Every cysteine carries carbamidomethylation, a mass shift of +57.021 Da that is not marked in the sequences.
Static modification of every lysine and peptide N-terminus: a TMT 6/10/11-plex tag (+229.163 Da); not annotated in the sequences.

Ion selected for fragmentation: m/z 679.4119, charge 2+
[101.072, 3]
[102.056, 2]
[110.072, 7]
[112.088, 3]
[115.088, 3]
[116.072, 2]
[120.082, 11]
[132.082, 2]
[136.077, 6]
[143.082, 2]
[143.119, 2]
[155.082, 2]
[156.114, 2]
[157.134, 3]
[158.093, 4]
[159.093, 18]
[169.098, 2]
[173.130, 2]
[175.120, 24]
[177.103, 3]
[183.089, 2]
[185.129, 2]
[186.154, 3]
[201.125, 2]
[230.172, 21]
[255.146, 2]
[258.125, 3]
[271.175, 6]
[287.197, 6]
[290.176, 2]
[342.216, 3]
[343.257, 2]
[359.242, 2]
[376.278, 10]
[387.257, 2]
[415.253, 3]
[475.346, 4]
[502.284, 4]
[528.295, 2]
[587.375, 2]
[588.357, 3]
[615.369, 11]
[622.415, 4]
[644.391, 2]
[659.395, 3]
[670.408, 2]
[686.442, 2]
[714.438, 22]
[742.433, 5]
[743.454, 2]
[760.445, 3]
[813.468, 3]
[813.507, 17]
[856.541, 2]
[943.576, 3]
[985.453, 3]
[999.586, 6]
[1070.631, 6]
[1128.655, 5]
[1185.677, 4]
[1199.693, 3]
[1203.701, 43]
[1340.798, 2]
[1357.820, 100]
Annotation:
y1	175.120
y3	359.242
y5	644.391
y6	743.454
y7	856.541
y8	943.576
b2	415.253
b3	502.284
b4	615.369
b5	714.438
b6	813.507
b7	999.586
b8	1070.631
y1-NH3	158.093
y2-NH3	271.175
y3-NH3	342.216
y4-NH3	528.295
a2	387.257
a4	587.375
a5	686.442
prec-H2O++	670.408
prec	1357.820
imm Q	101.072
imm R-NH3	112.088
imm W	159.093
whole tag	230.172
Peptide: GQSLVVWAIR
Match probability: 0.99
Modifications: only the fixed ones | Chemical formula: C60[13C]4H105N16[15N]O15 | Error: +0.9 ppm | Explained intensity: 62% | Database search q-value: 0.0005 | Protein's organism: Cupriavidus necator | Observed mass: 1356.809 Da | Order taken from the database: G1-Q2

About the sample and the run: The sample derives from Cupriavidus necator H16. Digestion enzyme: trypsin. Mass spectrometer used: Q Exactive. The software merged each recognised isotope cluster into one peak at charge 1.